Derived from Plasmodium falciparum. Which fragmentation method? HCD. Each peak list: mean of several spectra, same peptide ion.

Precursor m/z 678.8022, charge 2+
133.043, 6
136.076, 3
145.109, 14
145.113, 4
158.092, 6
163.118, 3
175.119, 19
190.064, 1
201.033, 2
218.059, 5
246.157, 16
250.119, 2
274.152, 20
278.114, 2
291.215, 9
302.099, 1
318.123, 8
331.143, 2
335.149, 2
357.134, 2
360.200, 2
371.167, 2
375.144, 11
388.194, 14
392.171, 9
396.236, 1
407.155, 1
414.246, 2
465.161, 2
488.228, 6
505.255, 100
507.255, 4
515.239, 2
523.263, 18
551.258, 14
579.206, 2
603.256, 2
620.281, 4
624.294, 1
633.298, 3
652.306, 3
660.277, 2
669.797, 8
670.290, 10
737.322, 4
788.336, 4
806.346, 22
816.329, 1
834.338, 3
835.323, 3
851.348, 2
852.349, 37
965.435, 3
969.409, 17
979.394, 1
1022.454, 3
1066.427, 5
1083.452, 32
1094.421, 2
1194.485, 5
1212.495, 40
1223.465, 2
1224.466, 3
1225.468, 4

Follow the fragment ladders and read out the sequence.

The precursor ion (m/z 678.8022, charge 2+) has a neutral mass of 1355.590 Da.

y-ion ladder, read starting at the C-terminus, from H2O plus a proton (19.018):
y1 175.119: +156.101 = R
y? 335.149: +160.030 = possibly C + G (order not shown)
y? 392.171: +57.022 = G
y? 505.255: +113.084 = L/I
y? 620.281: +115.026 = D
y? 806.346: +186.065 = possibly W, or A + D, or E + G (order not shown)
y? 969.409: +163.063 = Y
y? 1083.452: +114.043 = N
From: last y ion; to: whole peptide (MH+); difference: 273.15 = E with the terminal +144.10

b series, read from the N-terminus, beginning at a proton (1.007):
b1 274.152: +273.145 = E with the terminal +144.10
b2 388.194: +114.042 = N
b3 551.258: +163.064 = Y
b? 737.322: +186.064 = possibly W, or A + D, or E + G (order not shown)
b? 852.349: +115.027 = D
b? 965.435: +113.086 = L/I
b? 1022.454: +57.019 = G
The last b ion falls 316.13 short of MH+ minus water, which corresponds to a gap (residues unknown)

What the steps support is (itraq4)-ENY(186.064 Da)DLG(160.030 Da)R; they leave the rest open. Leu and Ile weigh the same, so both are written L.

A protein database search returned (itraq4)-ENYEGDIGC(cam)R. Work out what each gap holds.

186.064 Da is EG, whose residues add up to 186.064.
160.030 Da is C(cam), whose residues add up to 160.031.
Peptide mass: 1355.590 Da (calculated).

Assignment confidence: 0.99
Explained peaks:
mz,ion
133.043,imm C(cam)
136.076,imm Y
145.109,whole tag
158.092,y1-NH3
175.119,y1
190.064,int. GC(cam)-CO
218.059,int. GC(cam)
246.157,a1
250.119,int. NY-CO
274.152,b1
278.114,int. NY
302.099,int. EGD
318.123,y2-NH3
331.143,int. IGC(cam)
335.149,y2
360.200,a2
371.167,b2-NH3
375.144,y3-NH3
388.194,b2
392.171,y3
407.155,int. NYE
465.161,int. YEGD
488.228,y4-NH3
505.255,y4
523.263,a3
551.258,b3
603.256,y5-NH3
620.281,y5
660.277,y6-NH3
669.797,p-H2O++
670.290,p-NH3++
737.322,b5
788.336,y7-H2O
806.346,y7
834.338,b6-H2O
835.323,b6-NH3
852.349,b6
965.435,b7
969.409,y8
1022.454,b8
1066.427,y9-NH3
1083.452,y9